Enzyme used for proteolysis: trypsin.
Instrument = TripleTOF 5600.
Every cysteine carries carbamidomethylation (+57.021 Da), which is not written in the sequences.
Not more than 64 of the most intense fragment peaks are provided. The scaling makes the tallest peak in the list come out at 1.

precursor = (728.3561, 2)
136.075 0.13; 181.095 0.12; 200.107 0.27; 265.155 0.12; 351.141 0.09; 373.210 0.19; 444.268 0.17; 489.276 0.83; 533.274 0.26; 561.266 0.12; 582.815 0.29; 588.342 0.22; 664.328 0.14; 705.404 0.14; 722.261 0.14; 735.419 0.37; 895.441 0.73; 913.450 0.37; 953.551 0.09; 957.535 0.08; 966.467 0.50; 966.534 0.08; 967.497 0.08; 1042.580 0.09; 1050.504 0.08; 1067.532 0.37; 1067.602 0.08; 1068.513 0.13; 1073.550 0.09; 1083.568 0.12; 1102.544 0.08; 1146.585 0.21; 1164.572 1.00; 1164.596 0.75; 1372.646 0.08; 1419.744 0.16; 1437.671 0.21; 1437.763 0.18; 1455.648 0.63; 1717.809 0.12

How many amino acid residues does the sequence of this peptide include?
A total of 13 residues.

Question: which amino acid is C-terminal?
Arginine, i.e. R.

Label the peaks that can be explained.
- y4, 489.276
- y5 +V, 588.342
- y6 +F, 735.419
- y7 +C, 895.441
- y8 +A, 966.467
- y9 +T, 1067.532
- y10 +P, 1164.572
- y11^2 +Y, 664.328
- b6, 561.266
- y9-NH3, 1050.504
- y10-H2O, 1146.585
- immonium Y, 136.075

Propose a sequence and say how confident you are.
AGYPTACFVSINR [99%]

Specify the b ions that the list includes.
b6.

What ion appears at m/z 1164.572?
Ion y10 is the peak at m/z 1164.572: the last 10 residues (PTACFVSINR), charge 1+.

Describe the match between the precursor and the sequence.
We calculate m/z 728.3561, so the error is 0.0 ppm.

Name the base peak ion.
m/z 1164.572 represents y10, namely the last 10 residues (PTACFVSINR), charge 1+.